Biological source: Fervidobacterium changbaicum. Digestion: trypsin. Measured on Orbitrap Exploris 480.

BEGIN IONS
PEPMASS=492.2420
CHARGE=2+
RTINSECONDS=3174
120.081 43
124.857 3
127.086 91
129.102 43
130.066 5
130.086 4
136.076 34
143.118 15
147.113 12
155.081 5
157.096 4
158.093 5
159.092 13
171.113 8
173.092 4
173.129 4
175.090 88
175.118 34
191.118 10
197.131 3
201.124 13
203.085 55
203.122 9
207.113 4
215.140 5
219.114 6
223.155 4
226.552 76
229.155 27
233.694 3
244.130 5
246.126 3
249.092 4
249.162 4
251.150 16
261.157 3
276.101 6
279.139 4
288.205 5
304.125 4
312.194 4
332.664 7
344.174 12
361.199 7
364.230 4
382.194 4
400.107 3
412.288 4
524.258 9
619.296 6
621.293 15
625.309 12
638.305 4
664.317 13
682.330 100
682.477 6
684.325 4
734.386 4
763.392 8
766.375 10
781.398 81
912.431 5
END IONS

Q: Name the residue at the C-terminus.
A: Residue: arginine (R).

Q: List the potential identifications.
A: AMVGTYWR
Conf.: very strong

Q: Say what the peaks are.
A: 129.102 internal-VG-CO | 136.076 imm Y | 157.096 internal-VG | 158.093 y1-NH3 | 159.092 imm W | 175.090 a2 | 175.118 y1 | 203.085 b2 | 332.664 y5-H2O^2 | 344.174 y2-NH3 | 361.199 y2 | 382.194 y6-H2O^2 | 524.258 y3 | 625.309 y4 | 664.317 y5-H2O | 682.330 y5 | 763.392 y6-H2O | 781.398 y6 | 912.431 y7

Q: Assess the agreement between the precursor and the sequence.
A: The calculated m/z comes out at 492.2420, for an error of 0.0 ppm.

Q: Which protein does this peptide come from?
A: Large ribosomal subunit protein uL6 (rplF, A0ABX5QRQ6), residues 70 to 77.

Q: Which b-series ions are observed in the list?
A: b2.